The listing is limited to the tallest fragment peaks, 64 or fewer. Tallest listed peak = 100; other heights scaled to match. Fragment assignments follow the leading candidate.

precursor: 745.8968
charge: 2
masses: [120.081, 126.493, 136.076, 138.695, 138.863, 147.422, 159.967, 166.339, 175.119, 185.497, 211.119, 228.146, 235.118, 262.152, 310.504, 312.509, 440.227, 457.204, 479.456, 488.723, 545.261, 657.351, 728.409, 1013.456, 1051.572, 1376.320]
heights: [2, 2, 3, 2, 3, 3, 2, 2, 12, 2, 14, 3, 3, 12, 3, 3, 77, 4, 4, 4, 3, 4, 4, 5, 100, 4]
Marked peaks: 175.119 -> y1 | 211.119 -> b2-NH3 | 228.146 -> b2 | 440.227 -> b4 | 657.351 -> y5 | 1051.572 -> y9
Best match: ARPDPPSIPAWQR, probability 90%
Mods: none; Monoisotopic mass: 1489.7790 Da; Mass error: +0.0 ppm; Share of listed intensity explained: 75%; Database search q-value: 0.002; Taxon: Trichoplusia ni; Observed mass: 1489.779 Da; Order taken from the database: A1-R2, P3-D4, P5-I8, P9-Q12

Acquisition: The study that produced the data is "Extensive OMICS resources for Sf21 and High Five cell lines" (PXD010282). Species in the dataset: Spodoptera frugiperda and Trichoplusia ni. Sample conditions: strain: High Five; material: cells; extract: tryptic peptides, high pH reversed-phase prefractionated; method: MaxQuant Andromeda peak list, HCD FTMS. Cleaved with trypsin. Peaks come from MaxQuant's processed lists, in which most multiply charged fragments are given as 1+.